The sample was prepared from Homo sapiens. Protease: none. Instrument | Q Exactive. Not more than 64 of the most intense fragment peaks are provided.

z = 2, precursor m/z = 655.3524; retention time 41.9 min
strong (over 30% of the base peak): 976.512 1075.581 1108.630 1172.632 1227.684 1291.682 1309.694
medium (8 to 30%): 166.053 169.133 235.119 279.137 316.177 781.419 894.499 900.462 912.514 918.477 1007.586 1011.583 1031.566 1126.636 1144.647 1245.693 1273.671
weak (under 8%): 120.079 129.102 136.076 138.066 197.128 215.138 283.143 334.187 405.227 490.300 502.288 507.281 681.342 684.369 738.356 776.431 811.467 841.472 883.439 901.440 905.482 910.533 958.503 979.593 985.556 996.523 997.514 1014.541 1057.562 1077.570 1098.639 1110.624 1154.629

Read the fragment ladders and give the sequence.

Precursor (2+) at m/z 655.3524: neutral mass 1308.690 Da.

y ladder, read from the C-terminal end, beginning with water plus a proton (19.018):
y1 166.053: +147.035 = M(+15.99)
y2 279.137: +113.084 = L/I
y 776.431: +497.294 = an unassigned stretch
y 905.482: +129.051 = E
y 976.512: +71.030 = A
y 1075.581: +99.069 = V
y 1172.632: +97.051 = P
Spacing between the final y ion and MH+: 137.07 = H

b series, reading in from the N-terminus, initial value a proton (1.007):
b2 235.119: +234.112 = a gap, perhaps A + Y, or F + S, or H + P
b3 334.187: +99.068 = V
b4 405.227: +71.040 = A
b 918.477: +513.250 = an unassigned stretch
b 1031.566: +113.089 = L/I
b 1144.647: +113.081 = L/I
Delta (MH+ - H2O - last b): 147.04 = M(+15.99)

The complement of y 776.431 lies 384.20 from b 918.477: an unassigned stretch

What the steps support is HPVAE[gap 384.20]LLM(+15.99); they leave the rest open. Leu and Ile weigh the same, so both are written L.

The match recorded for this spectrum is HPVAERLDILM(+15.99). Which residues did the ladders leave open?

The gap of 384.20 is RLD, calculated 384.212.
Whole peptide: calculated 1308.686 Da, measured 1308.690.

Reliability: very high, 99%
Peak identities:
- y1+, 166.053
- internal-PV-CO, 169.133
- internal-PV, 197.128
- y2-CH4SO+, 215.138
- b2+, 235.119
- y2+, 279.137
- b3-H2O+, 316.177
- b3+, 334.187
- b4+, 405.227
- b9-H2O++, 507.281
- y6+, 776.431
- y7-CH4SO+, 841.472
- b8-H2O+, 900.462
- y7+, 905.482
- y8-CH4SO+, 912.514
- b8+, 918.477
- y8-H2O+, 958.503
- y8+, 976.512
- y9-CH4SO+, 1011.583
- b9-NH3+, 1014.541
- b9+, 1031.566
- y9-H2O+, 1057.562
- y9+, 1075.581
- y10-CH4SO+, 1108.630
- b10-H2O+, 1126.636
- b10+, 1144.647
- y10-H2O+, 1154.629
- y10+, 1172.632
- p+, 1309.694